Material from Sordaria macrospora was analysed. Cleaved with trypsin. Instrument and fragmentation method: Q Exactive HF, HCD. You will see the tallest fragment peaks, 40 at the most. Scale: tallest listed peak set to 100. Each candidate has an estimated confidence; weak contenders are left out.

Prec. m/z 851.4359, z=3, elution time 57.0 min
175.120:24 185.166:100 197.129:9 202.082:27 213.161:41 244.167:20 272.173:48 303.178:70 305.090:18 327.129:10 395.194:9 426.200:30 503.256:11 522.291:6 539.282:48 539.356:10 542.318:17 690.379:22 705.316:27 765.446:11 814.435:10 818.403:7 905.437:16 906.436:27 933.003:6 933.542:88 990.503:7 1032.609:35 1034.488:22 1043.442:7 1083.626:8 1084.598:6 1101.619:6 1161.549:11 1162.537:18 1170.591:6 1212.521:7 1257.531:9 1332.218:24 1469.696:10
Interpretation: LVSDGTDSHMVLVDLRPLSVDGAR, 90%
Modified residues: none
Precursor mass error: -8.1 ppm
Bond coverage: 8 of 23
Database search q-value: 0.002
Precursor neutral mass: 2551.286 Da
Stretches of unproven order: L1-V2, S3-T6, S8-M10, V11-D14, L15-R16, P17-D21, G22-A23
Annotated peaks:
175.120 → y1
185.166 → a2
213.161 → b2
303.178 → y3
542.318 → y10(2+)
814.435 → y8
933.003 → y17(2+)
990.503 → y18(2+)
1043.442 → b10
1083.626 → y10
1170.591 → y22(2+)
1469.696 → b14